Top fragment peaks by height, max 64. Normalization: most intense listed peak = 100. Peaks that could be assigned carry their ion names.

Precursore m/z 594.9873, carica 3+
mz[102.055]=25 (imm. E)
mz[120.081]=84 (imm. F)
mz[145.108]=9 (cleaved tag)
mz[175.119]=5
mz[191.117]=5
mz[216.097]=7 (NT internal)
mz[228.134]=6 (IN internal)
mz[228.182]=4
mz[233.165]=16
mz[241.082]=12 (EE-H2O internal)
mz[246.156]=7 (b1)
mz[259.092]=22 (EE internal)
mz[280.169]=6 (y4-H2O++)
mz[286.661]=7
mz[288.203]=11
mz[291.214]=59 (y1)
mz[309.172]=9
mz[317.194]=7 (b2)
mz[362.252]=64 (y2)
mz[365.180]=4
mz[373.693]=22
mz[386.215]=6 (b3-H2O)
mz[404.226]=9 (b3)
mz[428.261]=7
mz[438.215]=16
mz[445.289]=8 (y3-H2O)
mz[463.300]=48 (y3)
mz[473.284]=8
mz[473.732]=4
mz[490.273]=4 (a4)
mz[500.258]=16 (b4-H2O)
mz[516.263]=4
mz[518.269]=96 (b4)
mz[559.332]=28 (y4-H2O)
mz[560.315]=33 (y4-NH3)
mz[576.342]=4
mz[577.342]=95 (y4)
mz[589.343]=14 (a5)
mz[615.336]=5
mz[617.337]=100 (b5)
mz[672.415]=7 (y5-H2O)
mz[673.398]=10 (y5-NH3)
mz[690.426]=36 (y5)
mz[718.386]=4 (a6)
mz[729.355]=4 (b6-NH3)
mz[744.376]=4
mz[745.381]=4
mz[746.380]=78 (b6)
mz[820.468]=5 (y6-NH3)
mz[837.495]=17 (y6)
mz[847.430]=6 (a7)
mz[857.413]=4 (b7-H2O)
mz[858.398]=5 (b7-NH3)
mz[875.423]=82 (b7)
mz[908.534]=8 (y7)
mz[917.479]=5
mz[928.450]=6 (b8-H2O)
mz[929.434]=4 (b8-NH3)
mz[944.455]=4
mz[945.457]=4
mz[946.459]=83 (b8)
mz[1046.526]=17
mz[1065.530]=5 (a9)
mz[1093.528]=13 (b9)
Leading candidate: [+144.1021]-TASNVEEAFINTAK[+144.1021]
Confidence: almost certain
Modified residues: an iTRAQ 4-plex tag on the N-terminus and an iTRAQ 4-plex tag on K14
Cleavages seen: 13 of 13
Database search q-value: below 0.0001
Source protein: Ras-related protein Rab-2A (Rab2a, P53994)
Taxon: Mus musculus
Neutral mass: 1781.940 Da

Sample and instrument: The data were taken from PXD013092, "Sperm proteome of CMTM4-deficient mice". Species: Mus musculus. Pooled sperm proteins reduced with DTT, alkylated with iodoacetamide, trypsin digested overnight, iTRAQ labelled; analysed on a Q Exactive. Recorded for this sample: material: sperm; itraq mix: Cmtm4 knockout and wild type. The digesting enzyme was trypsin. Instrument used: Q Exactive.